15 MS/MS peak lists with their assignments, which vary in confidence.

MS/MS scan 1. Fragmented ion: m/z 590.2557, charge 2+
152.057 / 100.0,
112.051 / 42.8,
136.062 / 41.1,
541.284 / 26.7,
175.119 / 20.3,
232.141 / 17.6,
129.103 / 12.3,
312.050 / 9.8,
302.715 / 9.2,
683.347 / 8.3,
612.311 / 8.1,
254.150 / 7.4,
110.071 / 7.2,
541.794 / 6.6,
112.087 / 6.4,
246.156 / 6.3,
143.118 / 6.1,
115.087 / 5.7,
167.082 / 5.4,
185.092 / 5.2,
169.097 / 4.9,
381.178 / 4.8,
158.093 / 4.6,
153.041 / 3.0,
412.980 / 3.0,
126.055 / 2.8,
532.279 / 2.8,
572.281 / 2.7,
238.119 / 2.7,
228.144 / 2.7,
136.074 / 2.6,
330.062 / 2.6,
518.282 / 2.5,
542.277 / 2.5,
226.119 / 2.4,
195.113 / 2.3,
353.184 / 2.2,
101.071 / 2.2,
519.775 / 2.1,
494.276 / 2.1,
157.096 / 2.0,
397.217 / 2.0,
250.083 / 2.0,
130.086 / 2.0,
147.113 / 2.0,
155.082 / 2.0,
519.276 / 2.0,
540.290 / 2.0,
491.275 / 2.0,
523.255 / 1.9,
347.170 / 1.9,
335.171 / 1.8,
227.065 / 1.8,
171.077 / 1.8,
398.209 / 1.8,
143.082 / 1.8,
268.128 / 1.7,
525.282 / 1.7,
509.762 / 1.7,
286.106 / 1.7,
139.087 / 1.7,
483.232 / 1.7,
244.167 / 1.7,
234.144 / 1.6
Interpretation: ESS[Phospho]LAAPPDGR 70% or ES[Phospho]SLAAPPDGR 25%
The site of the modification is ambiguous.
Measured neutral mass: 1178.497 Da
Assignments for the leading candidate: 175.119 = y1, 232.141 = y2, 683.347 = y7, 612.311 = y6, 112.087 = Imm-R-NH3, 381.178 = APPD internal, 158.093 = y1-NH3, 347.170 = y3, 286.106 = b3-H3PO4

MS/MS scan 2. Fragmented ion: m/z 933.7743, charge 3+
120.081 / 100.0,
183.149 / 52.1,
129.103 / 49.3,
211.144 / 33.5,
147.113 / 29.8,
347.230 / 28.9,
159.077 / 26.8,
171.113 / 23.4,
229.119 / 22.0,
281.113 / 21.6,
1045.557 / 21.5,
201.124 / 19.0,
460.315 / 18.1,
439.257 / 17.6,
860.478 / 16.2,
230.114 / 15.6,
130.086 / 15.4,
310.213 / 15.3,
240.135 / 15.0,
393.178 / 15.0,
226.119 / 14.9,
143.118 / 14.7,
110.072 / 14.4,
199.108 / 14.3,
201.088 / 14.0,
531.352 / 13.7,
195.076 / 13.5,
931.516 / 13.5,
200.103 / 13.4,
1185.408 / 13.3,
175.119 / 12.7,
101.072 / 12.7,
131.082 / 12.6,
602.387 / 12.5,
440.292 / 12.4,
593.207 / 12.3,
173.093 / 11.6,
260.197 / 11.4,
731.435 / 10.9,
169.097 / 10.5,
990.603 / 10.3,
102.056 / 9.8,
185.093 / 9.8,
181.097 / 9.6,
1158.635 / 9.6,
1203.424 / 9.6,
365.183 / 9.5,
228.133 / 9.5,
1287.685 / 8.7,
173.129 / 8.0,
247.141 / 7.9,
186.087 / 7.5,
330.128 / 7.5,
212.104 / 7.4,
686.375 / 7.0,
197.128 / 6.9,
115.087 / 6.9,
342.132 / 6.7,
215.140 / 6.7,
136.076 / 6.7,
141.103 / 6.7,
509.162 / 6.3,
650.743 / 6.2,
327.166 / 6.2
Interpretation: ST[Phospho]PT[Phospho]PAASGTATPIVELNAEEAALSLK 15% or STPT[Phospho]PAAS[Phospho]GTATPIVELNAEEAALSLK 10% or STPT[Phospho]PAASGTAT[Phospho]PIVELNAEEAALSLK 10% or S[Phospho]T[Phospho]PTPAASGTATPIVELNAEEAALSLK 10%
The site of the modification is ambiguous.
Measured neutral mass: 2798.301 Da
Assignments for the leading candidate: 129.103 = y1-H2O, 147.113 = y1, 347.230 = y3, 1045.557 = y10, 460.315 = y4, 439.257 = PIVE internal, 860.478 = y8, 230.114 = AAS internal, 130.086 = y1-NH3, 310.213 = PIV internal, 240.135 = PAA internal, 531.352 = y5, 931.516 = y9, 1185.408 = b12-H2O, 602.387 = y6, 260.197 = y2, 731.435 = y7, 102.056 = Imm-E, 1158.635 = y11, 1203.424 = b12, 1287.685 = y12, 330.128 = AEE internal, 212.104 = AAS-H2O internal, 327.166 = PAAS internal

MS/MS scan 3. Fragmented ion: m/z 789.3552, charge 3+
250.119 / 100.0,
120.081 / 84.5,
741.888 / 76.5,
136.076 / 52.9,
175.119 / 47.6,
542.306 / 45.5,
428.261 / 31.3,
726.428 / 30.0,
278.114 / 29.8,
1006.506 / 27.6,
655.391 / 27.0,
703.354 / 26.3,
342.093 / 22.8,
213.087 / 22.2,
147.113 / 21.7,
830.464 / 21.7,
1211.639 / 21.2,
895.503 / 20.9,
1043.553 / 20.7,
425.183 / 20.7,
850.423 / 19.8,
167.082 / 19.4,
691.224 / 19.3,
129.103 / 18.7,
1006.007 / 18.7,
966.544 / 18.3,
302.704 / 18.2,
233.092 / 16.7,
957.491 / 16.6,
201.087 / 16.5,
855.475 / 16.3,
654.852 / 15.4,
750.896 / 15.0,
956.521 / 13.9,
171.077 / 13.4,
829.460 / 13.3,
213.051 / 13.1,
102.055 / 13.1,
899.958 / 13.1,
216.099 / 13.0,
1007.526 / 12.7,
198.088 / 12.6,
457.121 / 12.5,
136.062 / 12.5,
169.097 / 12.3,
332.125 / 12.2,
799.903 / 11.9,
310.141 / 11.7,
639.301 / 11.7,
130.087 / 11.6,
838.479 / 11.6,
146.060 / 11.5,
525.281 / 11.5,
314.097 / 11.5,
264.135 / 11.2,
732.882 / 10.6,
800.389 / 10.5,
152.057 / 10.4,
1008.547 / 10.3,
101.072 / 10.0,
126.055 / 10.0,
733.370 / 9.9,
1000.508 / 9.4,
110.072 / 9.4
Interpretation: unassigned
Measured neutral mass: 2365.044 Da

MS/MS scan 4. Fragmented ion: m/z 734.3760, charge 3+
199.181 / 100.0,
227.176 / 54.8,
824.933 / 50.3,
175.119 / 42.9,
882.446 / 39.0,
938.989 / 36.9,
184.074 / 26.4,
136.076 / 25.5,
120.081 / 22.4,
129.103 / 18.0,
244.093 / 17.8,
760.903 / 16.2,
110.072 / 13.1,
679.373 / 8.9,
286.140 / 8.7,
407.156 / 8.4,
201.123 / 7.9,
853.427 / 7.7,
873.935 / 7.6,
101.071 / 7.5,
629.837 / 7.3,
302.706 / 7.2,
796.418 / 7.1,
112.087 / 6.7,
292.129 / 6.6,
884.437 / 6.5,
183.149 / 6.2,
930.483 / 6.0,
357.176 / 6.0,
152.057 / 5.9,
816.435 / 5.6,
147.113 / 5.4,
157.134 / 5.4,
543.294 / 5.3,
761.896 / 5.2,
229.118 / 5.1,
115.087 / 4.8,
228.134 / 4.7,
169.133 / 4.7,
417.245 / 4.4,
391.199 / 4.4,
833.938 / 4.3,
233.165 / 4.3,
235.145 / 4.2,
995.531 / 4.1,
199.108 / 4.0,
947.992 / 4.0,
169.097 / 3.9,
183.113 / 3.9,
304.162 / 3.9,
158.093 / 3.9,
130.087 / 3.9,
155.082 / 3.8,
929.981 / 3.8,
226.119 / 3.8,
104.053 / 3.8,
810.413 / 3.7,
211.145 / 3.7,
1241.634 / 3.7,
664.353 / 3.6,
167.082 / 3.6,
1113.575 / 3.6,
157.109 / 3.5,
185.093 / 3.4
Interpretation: LLIDGAYVQFLGNRGS[Phospho]LER 99%
Measured neutral mass: 2200.106 Da
Assignments: 199.181 = a2, 227.176 = b2, 824.933 = y15-H3PO4++, 175.119 = y1, 882.446 = y16-H3PO4++, 938.989 = y17-H3PO4++, 136.076 = Imm-Y, 120.081 = Imm-F, 244.093 = DGA internal, 760.903 = y13-H3PO4++, 679.373 = y12-H3PO4++, 286.140 = IDG internal, 407.156 = DGAY internal, 201.123 = ID-CO internal, 101.071 = Imm-Q, 629.837 = y11-H3PO4++, 796.418 = y14-H3PO4++, 112.087 = Imm-R-NH3, 292.129 = GAY internal, 357.176 = IDGA internal, 543.294 = y5-H3PO4, 229.118 = ID internal, 228.134 = VQ internal, 417.245 = y3, 391.199 = YVQ internal, 995.531 = y18-H3PO4++, 304.162 = y2, 158.093 = y1-NH3, 157.109 = y1-H2O

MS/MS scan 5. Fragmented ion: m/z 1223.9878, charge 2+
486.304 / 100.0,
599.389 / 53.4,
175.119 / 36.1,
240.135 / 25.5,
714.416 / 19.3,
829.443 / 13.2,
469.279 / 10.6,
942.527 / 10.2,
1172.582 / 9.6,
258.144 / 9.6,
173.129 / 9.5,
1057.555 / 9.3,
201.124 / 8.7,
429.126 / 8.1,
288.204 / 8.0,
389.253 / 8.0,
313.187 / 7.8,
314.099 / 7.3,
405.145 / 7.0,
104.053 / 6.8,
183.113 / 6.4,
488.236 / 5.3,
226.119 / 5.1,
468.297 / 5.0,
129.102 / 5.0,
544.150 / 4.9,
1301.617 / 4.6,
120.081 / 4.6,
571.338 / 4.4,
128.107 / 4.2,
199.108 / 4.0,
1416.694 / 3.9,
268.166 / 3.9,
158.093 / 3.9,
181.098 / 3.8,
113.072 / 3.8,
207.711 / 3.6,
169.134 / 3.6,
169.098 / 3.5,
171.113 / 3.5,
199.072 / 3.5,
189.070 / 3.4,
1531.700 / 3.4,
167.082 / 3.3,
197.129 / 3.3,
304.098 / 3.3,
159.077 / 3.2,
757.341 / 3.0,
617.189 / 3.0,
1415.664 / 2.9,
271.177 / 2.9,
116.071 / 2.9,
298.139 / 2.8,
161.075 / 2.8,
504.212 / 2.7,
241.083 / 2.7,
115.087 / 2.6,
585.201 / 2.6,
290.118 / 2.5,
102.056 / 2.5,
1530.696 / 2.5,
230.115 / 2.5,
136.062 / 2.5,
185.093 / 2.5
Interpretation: unidentified
Measured neutral mass: 2445.961 Da

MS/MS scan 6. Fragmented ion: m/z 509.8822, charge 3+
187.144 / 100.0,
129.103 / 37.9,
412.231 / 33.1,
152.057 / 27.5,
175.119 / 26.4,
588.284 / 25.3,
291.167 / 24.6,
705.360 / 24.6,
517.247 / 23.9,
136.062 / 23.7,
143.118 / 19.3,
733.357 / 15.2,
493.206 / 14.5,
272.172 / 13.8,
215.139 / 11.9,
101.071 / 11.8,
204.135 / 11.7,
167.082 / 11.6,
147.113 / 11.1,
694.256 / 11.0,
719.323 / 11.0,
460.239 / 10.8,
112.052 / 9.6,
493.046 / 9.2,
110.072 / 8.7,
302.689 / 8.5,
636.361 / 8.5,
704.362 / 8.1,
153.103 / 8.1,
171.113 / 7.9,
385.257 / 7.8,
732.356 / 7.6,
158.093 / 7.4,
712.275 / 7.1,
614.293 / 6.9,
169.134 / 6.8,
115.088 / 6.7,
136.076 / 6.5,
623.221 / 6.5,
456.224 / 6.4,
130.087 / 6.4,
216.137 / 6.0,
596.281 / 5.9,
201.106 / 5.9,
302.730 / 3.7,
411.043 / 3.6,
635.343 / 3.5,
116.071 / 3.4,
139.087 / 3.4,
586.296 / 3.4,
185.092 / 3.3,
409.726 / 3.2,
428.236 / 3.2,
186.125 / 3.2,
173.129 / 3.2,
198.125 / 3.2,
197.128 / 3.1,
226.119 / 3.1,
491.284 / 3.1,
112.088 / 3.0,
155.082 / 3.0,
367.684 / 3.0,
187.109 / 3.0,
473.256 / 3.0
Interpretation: RES[Phospho]TSAPMAGGNNR 60% or REST[Phospho]SAPMAGGNNR 25% or RESTS[Phospho]APMAGGNNR 15%
The site of the modification is ambiguous.
Measured neutral mass: 1526.625 Da
Assignments for the leading candidate: 175.119 = y1, 588.284 = y6, 517.247 = y5, 694.256 = b6-H2O, 719.323 = y7, 158.093 = y1-NH3, 712.275 = b6, 614.293 = b6-H3PO4, 623.221 = b5-H2O, 456.224 = b4-H3PO4, 112.088 = Imm-R-NH3

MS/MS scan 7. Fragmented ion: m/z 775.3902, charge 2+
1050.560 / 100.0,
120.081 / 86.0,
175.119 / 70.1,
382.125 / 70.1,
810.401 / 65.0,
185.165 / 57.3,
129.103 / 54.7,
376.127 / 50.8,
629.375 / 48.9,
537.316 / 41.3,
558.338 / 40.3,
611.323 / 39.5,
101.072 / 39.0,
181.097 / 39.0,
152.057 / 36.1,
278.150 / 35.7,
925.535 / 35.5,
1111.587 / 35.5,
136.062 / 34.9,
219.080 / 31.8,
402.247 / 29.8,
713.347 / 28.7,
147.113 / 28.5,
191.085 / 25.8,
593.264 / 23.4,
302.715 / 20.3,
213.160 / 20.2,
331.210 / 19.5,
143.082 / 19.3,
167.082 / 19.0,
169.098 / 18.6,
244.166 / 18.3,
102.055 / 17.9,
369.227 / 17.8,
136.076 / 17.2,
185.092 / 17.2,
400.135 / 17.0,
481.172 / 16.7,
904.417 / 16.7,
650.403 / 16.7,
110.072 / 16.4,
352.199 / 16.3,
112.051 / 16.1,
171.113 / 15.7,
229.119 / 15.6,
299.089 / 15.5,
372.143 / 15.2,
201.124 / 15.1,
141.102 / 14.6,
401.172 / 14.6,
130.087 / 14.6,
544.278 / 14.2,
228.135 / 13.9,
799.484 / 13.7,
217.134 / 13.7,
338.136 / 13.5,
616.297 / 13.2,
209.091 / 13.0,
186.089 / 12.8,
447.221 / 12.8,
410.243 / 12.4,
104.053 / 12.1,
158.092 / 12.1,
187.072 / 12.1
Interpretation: LVQGEGS[Phospho]GLAGVAGVR 99%
Measured neutral mass: 1548.766 Da
Assignments: 1050.560 = b12-H3PO4, 175.119 = y1, 185.165 = a2, 629.375 = y7, 558.338 = y6, 101.072 = Imm-Q, 1111.587 = y13-H3PO4, 402.247 = y4, 213.160 = b2, 331.210 = y3, 102.055 = Imm-E, 228.135 = AGV internal, 799.484 = y9, 158.092 = y1-NH3

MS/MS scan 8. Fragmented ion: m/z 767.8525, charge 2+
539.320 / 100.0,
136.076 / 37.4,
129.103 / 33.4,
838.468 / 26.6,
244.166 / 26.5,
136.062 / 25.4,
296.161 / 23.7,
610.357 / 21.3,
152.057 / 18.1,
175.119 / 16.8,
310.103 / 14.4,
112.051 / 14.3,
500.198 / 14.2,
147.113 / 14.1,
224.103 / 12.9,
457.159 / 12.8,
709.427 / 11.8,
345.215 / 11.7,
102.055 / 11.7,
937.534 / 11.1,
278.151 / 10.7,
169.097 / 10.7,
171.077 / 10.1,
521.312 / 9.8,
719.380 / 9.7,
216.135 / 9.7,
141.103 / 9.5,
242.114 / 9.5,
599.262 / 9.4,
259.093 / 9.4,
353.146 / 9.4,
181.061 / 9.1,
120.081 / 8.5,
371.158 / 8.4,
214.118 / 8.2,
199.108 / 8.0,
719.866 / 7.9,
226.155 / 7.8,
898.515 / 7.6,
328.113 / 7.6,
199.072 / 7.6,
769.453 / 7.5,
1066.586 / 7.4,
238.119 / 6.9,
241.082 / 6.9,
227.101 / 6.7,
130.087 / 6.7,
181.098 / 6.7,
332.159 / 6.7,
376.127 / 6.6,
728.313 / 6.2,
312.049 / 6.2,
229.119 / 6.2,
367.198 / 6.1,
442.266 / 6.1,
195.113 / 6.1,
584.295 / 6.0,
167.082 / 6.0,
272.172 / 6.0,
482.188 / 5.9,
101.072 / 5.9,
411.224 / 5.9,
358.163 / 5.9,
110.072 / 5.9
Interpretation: AS[Phospho]TEEVEVAPPTPK 55% or AST[Phospho]EEVEVAPPTPK 45%
The site of the modification is ambiguous.
Measured neutral mass: 1533.690 Da
Assignments for the leading candidate: 539.320 = y5, 129.103 = y1-H2O, 838.468 = y8, 244.166 = y2, 296.161 = PPT internal, 610.357 = y6, 500.198 = b5-H3PO4, 147.113 = y1, 709.427 = y7, 345.215 = y3, 102.055 = Imm-E, 937.534 = y9, 278.151 = PPT-H2O internal, 521.312 = y5-H2O, 242.114 = b3-H3PO4, 371.158 = b4-H3PO4, 226.155 = y2-H2O, 1066.586 = y10, 130.087 = y1-NH3, 728.313 = b7-H3PO4, 367.198 = APPT internal, 442.266 = y4, 411.224 = y8-NH3++, 358.163 = EEV internal

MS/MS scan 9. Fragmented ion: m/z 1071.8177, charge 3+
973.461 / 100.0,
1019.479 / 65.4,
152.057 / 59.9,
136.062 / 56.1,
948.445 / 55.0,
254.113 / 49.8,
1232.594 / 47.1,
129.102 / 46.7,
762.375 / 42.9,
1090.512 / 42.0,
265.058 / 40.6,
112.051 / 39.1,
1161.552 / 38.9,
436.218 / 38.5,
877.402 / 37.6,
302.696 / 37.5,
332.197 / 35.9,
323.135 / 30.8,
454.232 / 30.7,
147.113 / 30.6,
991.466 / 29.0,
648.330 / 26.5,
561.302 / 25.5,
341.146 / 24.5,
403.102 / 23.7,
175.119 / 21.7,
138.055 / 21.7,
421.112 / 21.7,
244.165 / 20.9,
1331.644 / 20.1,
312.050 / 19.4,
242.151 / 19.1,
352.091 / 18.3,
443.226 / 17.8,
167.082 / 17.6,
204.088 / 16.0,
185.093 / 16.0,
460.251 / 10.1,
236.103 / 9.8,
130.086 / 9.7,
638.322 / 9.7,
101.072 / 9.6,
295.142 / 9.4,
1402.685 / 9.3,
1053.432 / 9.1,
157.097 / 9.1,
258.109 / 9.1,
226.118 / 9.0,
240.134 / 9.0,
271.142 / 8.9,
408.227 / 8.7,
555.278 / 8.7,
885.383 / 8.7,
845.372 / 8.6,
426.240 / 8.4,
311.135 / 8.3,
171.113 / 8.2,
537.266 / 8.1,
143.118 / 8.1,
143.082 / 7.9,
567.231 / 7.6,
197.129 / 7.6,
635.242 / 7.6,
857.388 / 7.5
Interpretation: no reliable match
Measured neutral mass: 3212.431 Da

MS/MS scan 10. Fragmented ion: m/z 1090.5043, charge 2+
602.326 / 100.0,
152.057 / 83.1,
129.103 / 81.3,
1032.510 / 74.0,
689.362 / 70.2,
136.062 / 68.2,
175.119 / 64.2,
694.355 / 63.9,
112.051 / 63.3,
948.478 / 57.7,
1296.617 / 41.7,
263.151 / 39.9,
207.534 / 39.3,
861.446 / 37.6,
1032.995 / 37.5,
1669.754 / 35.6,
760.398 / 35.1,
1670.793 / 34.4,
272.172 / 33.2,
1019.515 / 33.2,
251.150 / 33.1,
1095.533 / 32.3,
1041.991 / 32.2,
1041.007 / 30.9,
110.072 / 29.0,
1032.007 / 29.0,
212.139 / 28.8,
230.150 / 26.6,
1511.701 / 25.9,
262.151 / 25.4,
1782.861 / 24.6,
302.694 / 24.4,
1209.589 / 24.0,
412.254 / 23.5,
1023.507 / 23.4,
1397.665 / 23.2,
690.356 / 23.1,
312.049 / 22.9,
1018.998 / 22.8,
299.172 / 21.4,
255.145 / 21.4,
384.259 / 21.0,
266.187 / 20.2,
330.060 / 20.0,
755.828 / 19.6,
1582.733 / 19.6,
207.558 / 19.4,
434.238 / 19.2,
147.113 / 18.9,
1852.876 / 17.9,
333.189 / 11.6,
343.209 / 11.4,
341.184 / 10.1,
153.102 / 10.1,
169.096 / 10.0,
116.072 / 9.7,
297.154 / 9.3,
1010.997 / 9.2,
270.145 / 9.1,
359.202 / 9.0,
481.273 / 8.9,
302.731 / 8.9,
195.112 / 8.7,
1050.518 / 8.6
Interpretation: no reliable match
Measured neutral mass: 2178.994 Da

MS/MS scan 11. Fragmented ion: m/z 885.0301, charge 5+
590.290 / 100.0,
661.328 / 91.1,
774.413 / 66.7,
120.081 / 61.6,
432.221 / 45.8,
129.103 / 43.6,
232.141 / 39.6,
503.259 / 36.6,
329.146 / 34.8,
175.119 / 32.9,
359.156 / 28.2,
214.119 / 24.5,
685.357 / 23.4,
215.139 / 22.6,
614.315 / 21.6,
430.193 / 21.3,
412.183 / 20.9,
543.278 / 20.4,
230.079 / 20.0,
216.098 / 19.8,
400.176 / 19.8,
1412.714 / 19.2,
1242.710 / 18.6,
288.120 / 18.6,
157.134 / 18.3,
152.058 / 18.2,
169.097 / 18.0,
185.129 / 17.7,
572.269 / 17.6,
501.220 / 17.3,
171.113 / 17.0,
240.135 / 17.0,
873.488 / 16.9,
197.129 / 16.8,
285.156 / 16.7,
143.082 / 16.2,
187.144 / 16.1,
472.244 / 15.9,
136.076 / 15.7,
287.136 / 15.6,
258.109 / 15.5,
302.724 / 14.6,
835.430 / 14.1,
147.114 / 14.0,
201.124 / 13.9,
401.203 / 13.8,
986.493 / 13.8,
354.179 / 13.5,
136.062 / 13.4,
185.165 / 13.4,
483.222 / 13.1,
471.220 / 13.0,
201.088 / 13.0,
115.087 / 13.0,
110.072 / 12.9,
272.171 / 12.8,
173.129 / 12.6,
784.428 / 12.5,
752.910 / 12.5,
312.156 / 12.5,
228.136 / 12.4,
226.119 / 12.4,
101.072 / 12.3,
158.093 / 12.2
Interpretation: unknown
Measured neutral mass: 4420.114 Da

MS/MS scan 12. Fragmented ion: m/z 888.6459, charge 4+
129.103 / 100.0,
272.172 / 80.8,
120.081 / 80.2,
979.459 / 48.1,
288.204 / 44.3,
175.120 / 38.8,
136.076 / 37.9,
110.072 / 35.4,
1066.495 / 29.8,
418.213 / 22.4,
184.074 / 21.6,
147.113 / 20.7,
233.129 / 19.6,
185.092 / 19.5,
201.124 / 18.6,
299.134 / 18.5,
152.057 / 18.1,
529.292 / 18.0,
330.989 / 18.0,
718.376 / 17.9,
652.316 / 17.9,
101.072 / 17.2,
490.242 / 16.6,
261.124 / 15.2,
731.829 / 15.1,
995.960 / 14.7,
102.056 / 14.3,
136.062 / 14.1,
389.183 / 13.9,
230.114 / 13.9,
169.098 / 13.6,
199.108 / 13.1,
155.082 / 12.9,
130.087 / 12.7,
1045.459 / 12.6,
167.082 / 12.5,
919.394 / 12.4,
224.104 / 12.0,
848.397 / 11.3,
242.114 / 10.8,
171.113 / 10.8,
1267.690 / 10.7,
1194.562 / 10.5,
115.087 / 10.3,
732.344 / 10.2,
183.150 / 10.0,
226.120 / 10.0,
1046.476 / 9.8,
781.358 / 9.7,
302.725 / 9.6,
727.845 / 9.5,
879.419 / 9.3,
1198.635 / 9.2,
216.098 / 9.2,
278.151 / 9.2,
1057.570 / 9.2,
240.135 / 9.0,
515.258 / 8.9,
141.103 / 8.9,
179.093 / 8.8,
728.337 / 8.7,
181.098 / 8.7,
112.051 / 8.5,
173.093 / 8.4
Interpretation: no confident match
Measured neutral mass: 3550.554 Da

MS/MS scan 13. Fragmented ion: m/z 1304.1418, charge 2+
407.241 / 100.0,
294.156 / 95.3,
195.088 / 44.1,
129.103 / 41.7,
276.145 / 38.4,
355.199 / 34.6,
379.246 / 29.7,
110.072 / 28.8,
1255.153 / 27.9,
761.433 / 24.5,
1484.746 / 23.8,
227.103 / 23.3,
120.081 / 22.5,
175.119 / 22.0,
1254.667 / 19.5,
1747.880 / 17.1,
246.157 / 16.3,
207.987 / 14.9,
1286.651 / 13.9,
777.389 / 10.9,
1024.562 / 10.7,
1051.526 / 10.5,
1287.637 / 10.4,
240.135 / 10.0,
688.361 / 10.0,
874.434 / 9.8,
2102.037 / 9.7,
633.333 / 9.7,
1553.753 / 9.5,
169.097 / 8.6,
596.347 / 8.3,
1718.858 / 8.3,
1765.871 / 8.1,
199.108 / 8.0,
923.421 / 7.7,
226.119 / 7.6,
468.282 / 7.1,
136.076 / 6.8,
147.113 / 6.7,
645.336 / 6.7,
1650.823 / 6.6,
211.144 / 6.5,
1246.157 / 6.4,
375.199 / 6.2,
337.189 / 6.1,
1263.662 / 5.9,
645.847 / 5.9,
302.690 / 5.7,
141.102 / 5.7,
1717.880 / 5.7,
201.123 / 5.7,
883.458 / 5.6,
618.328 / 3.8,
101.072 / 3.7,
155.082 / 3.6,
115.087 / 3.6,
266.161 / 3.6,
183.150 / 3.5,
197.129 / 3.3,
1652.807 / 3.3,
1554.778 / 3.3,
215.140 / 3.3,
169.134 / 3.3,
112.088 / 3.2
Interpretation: HGVIPEKPPS[Phospho]PTPMIQEAIEEAR selected as M+1 98%
Measured neutral mass: 2606.269 Da (M+1 peak)
Assignments: 407.241 = b4, 294.156 = b3, 195.088 = b2, 276.145 = b3-H2O, 355.199 = PEK internal, 379.246 = a4, 110.072 = Imm-H, 761.433 = b7, 1484.746 = y13, 227.103 = PE internal, 175.119 = y1, 1747.880 = y16-H3PO4, 246.157 = y2, 1286.651 = y11, 777.389 = y14-H3PO4++, 1024.562 = b10-H3PO4, 1051.526 = y19-H3PO4++, 1287.637 = y11 isotope, 688.361 = y6, 874.434 = y16-H3PO4++, 633.333 = b6, 1553.753 = y14-H3PO4, 199.108 = PT internal, 923.421 = y16++, 468.282 = IPEK internal, 1650.823 = y15-H3PO4, 211.144 = IP internal, 375.199 = y3, 337.189 = PEK-H2O internal, 101.072 = Imm-Q, 266.161 = a3, 183.150 = IP-CO internal, 1554.778 = y14-H3PO4 isotope, 112.088 = Imm-R-NH3

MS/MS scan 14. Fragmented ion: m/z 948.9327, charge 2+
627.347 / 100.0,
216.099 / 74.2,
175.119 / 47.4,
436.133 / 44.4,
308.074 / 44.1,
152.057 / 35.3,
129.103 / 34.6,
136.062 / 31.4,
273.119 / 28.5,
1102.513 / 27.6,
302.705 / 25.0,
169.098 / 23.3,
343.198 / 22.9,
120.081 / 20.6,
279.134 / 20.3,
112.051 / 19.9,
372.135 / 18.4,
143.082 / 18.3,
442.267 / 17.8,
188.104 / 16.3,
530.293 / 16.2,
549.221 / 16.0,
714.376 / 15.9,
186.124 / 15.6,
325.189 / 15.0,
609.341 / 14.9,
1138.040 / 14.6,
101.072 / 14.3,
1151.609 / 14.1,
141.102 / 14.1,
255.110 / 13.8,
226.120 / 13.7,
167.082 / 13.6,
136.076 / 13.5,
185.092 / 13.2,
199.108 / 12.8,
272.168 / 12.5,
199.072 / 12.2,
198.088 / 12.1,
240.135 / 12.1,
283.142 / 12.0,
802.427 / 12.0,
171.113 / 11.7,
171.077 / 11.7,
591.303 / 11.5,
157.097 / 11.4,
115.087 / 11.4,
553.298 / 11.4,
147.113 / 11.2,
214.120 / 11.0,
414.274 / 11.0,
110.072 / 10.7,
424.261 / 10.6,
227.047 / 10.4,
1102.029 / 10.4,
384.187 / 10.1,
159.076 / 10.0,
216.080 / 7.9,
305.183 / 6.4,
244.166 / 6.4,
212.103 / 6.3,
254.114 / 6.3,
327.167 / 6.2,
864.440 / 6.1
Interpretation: C[Carbamidomethyl]M[Oxidation]QLVS[Phospho]PSLASPPQTGK 85% or C[Carbamidomethyl]M[Oxidation]QLVSPS[Phospho]LASPPQTGK 10%
The site of the modification is ambiguous.
Measured neutral mass: 1895.851 Da
Assignments for the leading candidate: 627.347 = y6, 436.133 = b3, 308.074 = b2, 129.103 = y1-H2O, 372.135 = b3-CH4SO, 530.293 = y5, 549.221 = b4, 714.376 = y7, 186.124 = y2-H2O, 609.341 = y6-H2O, 101.072 = Imm-Q, 1151.609 = y12-H3PO4, 553.298 = PSLASP internal, 147.113 = y1, 384.187 = PQTG internal, 305.183 = y3, 327.167 = PQT internal

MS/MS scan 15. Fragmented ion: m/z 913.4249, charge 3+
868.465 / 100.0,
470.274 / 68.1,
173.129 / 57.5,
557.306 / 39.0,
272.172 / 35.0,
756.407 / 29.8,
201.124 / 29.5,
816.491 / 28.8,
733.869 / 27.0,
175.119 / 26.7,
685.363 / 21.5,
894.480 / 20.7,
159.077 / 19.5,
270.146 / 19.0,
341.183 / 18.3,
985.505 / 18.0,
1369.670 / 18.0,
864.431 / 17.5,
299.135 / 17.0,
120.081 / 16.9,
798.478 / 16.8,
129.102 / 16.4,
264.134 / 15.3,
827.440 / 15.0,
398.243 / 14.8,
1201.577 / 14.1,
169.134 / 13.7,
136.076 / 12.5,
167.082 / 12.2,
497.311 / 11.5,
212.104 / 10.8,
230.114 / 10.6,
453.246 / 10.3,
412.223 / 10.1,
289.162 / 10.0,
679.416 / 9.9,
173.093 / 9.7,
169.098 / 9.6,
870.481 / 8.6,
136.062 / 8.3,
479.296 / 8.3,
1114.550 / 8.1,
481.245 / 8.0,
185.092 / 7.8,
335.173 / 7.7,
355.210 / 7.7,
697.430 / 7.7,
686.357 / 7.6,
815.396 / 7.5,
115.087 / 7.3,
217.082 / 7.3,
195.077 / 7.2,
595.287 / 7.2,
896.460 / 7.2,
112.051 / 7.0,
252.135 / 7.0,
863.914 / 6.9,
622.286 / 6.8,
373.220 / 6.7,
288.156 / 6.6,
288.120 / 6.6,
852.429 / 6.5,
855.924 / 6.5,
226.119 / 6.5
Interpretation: SISAASAESSTIS[Phospho]PPASEASAAQSPPTR 45% or SISAAS[Phospho]AESSTISPPASEASAAQSPPTR 15% or SISAASAES[Phospho]STISPPASEASAAQSPPTR 15% or SISAASAESS[Phospho]TISPPASEASAAQSPPTR 10%
The site of the modification is ambiguous.
Measured neutral mass: 2737.253 Da
Assignments for the leading candidate: 470.274 = y4, 173.129 = a2, 557.306 = y5, 756.407 = y7, 201.124 = b2, 733.869 = y15++, 175.119 = y1, 685.363 = y6, 159.077 = SA internal, 270.146 = b3-H2O, 341.183 = b4-H2O, 985.505 = y10, 1369.670 = y14, 827.440 = y8, 1201.577 = y12, 167.082 = SP-H2O internal, 212.104 = SAA-H2O internal, 230.114 = SAA internal, 453.246 = y4-NH3, 412.223 = b5-H2O, 169.098 = PA internal, 1114.550 = y11, 185.092 = SP internal, 355.210 = y3-H2O, 686.357 = y6 isotope, 217.082 = ES internal, 896.460 = y9-H2O, 373.220 = y3, 288.156 = b3, 288.120 = SAE internal

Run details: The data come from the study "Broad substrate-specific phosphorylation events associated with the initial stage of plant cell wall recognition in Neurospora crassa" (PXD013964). The sample derives from Neurospora crassa. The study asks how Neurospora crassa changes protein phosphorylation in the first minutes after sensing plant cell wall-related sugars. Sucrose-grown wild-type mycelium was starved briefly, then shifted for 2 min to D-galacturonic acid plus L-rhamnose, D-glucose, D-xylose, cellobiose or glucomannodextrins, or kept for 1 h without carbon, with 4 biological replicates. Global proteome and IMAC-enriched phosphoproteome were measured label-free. Acquisition instrument: Q Exactive.